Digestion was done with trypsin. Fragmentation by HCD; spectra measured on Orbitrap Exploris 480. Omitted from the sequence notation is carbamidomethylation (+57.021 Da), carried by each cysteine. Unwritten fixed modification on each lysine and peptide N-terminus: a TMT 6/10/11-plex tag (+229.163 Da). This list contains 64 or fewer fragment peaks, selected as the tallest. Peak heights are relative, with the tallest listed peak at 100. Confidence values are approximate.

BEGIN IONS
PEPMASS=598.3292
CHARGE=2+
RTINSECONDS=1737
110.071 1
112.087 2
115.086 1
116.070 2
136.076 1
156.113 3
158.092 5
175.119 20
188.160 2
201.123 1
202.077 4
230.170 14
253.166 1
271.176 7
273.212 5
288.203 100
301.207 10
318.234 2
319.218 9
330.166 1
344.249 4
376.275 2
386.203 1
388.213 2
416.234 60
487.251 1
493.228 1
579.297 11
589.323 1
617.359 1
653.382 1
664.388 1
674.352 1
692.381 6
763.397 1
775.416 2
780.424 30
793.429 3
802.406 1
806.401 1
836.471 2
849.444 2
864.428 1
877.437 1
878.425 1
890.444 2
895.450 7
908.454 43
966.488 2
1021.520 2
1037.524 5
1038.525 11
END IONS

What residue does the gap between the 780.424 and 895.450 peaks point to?
The interval measures 115.026 and matches asparagine (N) with deamidation, residue mass 115.027.

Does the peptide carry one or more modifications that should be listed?
Yes, record deamidation on N2.

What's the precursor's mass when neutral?
1194.644 Da, found by subtracting 1.00728 from the m/z and multiplying the difference by 2.

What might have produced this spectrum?
1) AN(deam)YLTDLR, 0.99

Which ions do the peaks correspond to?
175.119 -> y1; 288.203 -> y2; 617.359 -> y5; 780.424 -> y6; 895.450 -> y7; 301.207 -> b1; 416.234 -> b2; 579.297 -> b3; 692.381 -> b4; 793.429 -> b5; 908.454 -> b6; 158.092 -> y1-NH3; 271.176 -> y2-NH3; 386.203 -> y3-NH3; 487.251 -> y4-NH3; 763.397 -> y6-NH3; 877.437 -> y7-H2O; 878.425 -> y7-NH3; 775.416 -> b5-H2O; 890.444 -> b6-H2O; 273.212 -> a1; 664.388 -> a4; 589.323 -> p-H2O++; 330.166 -> int. LTD; 493.228 -> int. N(deam)YLT; 112.087 -> immonium R-NH3; 136.076 -> immonium Y; 230.170 -> intact tag

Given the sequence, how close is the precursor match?
m/z (calc) = 598.3296; error = -0.7 ppm.

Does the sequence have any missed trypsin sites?
Missed sites: 0.

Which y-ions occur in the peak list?
y1, y2, y5, y6 and y7.